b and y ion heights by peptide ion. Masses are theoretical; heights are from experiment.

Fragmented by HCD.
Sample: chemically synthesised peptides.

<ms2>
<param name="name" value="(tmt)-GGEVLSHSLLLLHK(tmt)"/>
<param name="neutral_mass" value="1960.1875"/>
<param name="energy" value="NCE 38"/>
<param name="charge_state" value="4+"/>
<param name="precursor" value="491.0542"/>
<mzs>257.171 313.713 344.213 370.255 376.276 397.259 426.269 426.797 455.253 473.256 483.339 498.769 513.335 526.855 555.311 572.324 595.385 611.853 626.419 638.901 668.395 685.408 695.443 739.503 772.440 852.587 965.671 1052.703</mzs>
<intensities>84 13 5 8 100 9 7 3 15 79 3 51 95 21 44 83 8 38 28 13 9 22 3 17 22 6 3 5</intensities>
<label>"y(2)^2" "y(3)^2" "b(2)" "y(4)^2" "y(1)" "y(8)^3" "y(9)^3" "y(5)^2" "b(7)^2" "b(3)" "y(6)^2" "b(8)^2" "y(2)" "y(7)^2" "b(9)^2" "b(4)" "y(8)^2" "b(10)^2" "y(3)" "y(9)^2" "b(11)^2" "b(5)" "y(10)^2" "y(4)" "b(6)" "y(5)" "y(6)" "y(7)"</label>
</ms2>

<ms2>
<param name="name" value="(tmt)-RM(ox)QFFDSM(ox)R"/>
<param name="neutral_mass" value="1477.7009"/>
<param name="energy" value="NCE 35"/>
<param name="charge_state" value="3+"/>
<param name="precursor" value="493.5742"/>
<mzs>175.119 193.639 267.157 331.186 386.271 404.720 409.186 478.255 524.213 535.768 579.284 671.282 818.350 946.409</mzs>
<intensities>100 32 21 7 7 7 46 7 29 61 21 25 7 7</intensities>
<label>"y(1)" "b(1)^2" "b(2)^2" "b(3)^2" "b(1)" "b(4)^2" "y(3)" "b(5)^2" "y(4)" "b(6)^2" "b(7)^2" "y(5)" "y(6)" "y(7)"</label>
</ms2>

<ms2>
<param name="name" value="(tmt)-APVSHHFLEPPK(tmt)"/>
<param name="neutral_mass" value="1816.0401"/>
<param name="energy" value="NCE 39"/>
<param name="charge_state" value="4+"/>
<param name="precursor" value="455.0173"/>
<mzs>237.168 285.694 301.207 361.213 376.276 429.743 473.328 497.328 503.277 559.819 570.381 584.361 624.340 721.419 858.478</mzs>
<intensities>14 23 18 9 45 64 100 6 30 8 11 14 7 52 1</intensities>
<label>"y(2)^2" "y(3)^2" "b(1)" "b(5)^2" "y(1)" "b(6)^2" "y(2)" "b(3)" "b(7)^2" "b(8)^2" "y(3)" "b(4)" "b(9)^2" "b(5)" "b(6)"</label>
</ms2>

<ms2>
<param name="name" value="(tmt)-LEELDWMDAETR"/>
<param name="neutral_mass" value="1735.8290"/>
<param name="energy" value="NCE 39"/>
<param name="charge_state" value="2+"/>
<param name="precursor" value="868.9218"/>
<mzs>175.119 276.167 343.254 405.209 472.297 476.246 591.273 601.339 714.424 722.314 829.450 908.393 1015.530 1023.420 1136.504 1146.570 1261.597 1265.547 1332.634 1394.589 1562.725</mzs>
<intensities>46 86 42 4 40 100 6 45 15 6 85 58 14 8 7 5 13 7 4 7 6</intensities>
<label>"y(1)" "y(2)" "b(1)" "y(3)" "b(2)" "y(4)" "y(5)" "b(3)" "b(4)" "y(6)" "b(5)" "y(7)" "b(6)" "y(8)" "y(9)" "b(7)" "b(8)" "y(10)" "b(9)" "y(11)" "b(11)"</label>
</ms2>

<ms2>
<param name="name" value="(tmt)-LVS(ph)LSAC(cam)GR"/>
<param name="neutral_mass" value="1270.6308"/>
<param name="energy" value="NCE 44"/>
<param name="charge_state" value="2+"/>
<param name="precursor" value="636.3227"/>
<mzs>175.119 232.140 343.254 392.171 442.323 463.208 550.240 663.324</mzs>
<intensities>60 20 100 13 32 15 19 15</intensities>
<label>"y(1)" "y(2)" "b(1)" "y(3)" "b(2)" "y(4)" "y(5)" "y(6)"</label>
</ms2>

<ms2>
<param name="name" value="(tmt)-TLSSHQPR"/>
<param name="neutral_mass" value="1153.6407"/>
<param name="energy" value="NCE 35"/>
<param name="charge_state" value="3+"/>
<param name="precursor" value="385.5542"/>
<mzs>175.119 269.148 272.172 312.664 378.216 400.230 442.245 531.334 537.289 618.366 624.321 755.425</mzs>
<intensities>55 23 100 6 19 86 12 11 28 6 18 9</intensities>
<label>"y(1)" "y(4)^2" "y(2)" "y(5)^2" "b(5)^2" "y(3)" "b(6)^2" "b(3)" "y(4)" "b(4)" "y(5)" "b(5)"</label>
</ms2>

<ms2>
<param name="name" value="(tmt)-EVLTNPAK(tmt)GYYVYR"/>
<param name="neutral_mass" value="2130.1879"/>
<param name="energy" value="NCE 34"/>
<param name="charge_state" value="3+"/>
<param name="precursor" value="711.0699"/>
<mzs>175.119 338.182 359.213 437.251 458.281 571.365 589.332 600.314 656.405 672.413 673.377 684.916 730.398 763.377 766.448 780.922 786.456 820.399 837.464 847.980 883.509 886.998 897.514 954.546 979.045 1177.657 1345.747 1560.837</mzs>
<intensities>100 14 72 9 53 44 11 8 42 36 70 25 26 5 35 22 50 29 30 39 10 31 33 6 27 6 7 5</intensities>
<label>"y(1)" "y(2)" "b(1)" "y(3)" "b(2)" "b(3)" "y(7)^2" "y(4)" "b(8)^2" "b(4)" "y(9)^2" "b(9)^2" "y(10)^2" "y(5)" "b(10)^2" "y(11)^2" "b(5)" "y(6)" "y(12)^2" "b(11)^2" "b(6)" "y(13)^2" "b(12)^2" "b(7)" "b(13)^2" "y(7)" "y(9)" "y(11)"</label>
</ms2>

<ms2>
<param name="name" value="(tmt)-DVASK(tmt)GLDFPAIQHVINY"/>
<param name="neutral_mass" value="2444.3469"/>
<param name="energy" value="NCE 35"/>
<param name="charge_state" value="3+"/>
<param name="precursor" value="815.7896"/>
<mzs>182.081 296.124 345.197 409.208 444.266 480.300 508.811 515.303 565.353 602.335 622.866 645.336 696.400 744.927 780.445 836.987 901.017 969.546 1129.698 1244.725 1391.793</mzs>
<intensities>1 2 5 1 2 3 3 3 7 2 89 4 62 12 100 59 94 3 2 4 3</intensities>
<label>"y(1)" "y(2)" "b(1)" "y(3)" "b(2)" "b(5)^2" "b(6)^2" "b(3)" "b(7)^2" "b(4)" "b(8)^2" "y(5)" "b(9)^2" "b(10)^2" "b(11)^2" "b(12)^2" "b(13)^2" "b(14)^2" "b(7)" "b(8)" "b(9)"</label>
</ms2>

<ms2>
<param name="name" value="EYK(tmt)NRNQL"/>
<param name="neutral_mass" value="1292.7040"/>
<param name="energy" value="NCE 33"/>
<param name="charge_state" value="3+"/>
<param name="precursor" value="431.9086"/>
<mzs>132.102 460.761 501.306 517.783 530.305 581.812 582.838 644.347</mzs>
<intensities>30 19 100 78 9 36 38 39</intensities>
<label>"y(1)" "b(5)^2" "y(6)^2" "b(6)^2" "y(4)" "b(7)^2" "y(7)^2" "y(5)"</label>
</ms2>

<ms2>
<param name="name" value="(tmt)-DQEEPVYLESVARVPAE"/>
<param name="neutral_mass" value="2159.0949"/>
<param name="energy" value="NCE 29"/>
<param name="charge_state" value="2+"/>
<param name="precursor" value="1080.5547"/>
<mzs>316.150 345.197 415.219 473.256 571.320 602.298 642.357 731.341 741.425 828.457 873.449 922.983 927.462 957.500 971.510 1007.028 1070.584 1090.525 1203.609 1233.647 1332.652 1429.769 1558.811</mzs>
<intensities>26 62 5 19 6 59 10 100 6 36 72 54 27 15 8 27 16 21 15 18 18 59 18</intensities>
<label>"y(3)" "b(1)" "y(4)" "b(2)" "y(5)" "b(3)" "y(6)" "b(4)" "y(7)" "y(8)" "b(13)^2" "b(14)^2" "b(6)" "y(9)" "b(15)^2" "b(16)^2" "y(10)" "b(7)" "b(8)" "y(11)" "b(9)" "y(13)" "y(14)"</label>
</ms2>